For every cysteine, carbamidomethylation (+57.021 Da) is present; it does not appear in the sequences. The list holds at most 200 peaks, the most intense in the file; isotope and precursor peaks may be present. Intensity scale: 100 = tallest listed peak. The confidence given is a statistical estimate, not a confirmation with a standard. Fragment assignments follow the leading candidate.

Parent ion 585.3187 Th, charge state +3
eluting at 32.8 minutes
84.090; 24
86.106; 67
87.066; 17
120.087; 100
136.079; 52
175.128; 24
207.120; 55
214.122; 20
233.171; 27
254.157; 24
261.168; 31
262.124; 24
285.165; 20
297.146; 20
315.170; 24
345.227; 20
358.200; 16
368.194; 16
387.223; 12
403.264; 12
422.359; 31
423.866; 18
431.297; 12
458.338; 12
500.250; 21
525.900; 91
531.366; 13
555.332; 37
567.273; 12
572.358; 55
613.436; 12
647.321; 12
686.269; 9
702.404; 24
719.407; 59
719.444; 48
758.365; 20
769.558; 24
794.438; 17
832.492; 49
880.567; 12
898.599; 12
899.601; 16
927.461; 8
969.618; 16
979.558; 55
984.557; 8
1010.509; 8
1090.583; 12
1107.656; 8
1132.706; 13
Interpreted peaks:
345.227  y3
572.358  y5
1107.656  y9
214.122  b2
315.170  b3
500.250  b5
647.321  b6
555.332  y5-NH3
702.404  y6-NH3
368.194  b4-H2O
758.365  b7-NH3
Proposed peptide: VNTANFQFLFNLGLR
Conf.: highly likely
Lower-ranked matches: VNATNFQFLFNLGLR, less likely
The evidence is split between these peptides.
PTMs: none | Chemical formula: C82H124N22O21 | Explained intensity: 19% | Backbone bonds with an ion: 6 of 14 | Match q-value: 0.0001 | Precursor neutral mass: 1752.934 Da

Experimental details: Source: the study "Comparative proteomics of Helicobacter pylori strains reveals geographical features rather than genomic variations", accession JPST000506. The digest was prepared with trypsin.